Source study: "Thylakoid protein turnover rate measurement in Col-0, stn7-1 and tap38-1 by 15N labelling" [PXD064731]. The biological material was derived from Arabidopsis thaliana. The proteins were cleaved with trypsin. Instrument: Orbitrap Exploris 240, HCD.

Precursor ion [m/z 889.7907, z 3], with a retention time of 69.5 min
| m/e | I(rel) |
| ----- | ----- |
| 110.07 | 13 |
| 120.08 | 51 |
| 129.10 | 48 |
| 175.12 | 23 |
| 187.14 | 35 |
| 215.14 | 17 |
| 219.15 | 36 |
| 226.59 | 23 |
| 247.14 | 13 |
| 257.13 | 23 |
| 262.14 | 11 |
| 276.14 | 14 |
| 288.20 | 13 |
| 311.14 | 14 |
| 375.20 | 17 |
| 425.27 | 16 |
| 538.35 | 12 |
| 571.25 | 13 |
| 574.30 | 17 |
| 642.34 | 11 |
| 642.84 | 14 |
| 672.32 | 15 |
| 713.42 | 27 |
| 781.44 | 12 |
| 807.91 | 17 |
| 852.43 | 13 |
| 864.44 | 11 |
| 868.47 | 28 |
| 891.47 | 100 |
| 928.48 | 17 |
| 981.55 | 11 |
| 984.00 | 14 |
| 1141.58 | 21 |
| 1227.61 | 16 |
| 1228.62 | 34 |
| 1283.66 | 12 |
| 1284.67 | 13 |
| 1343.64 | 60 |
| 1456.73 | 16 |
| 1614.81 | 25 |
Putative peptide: no confident match
Precursor neutral mass: 2666.350 Da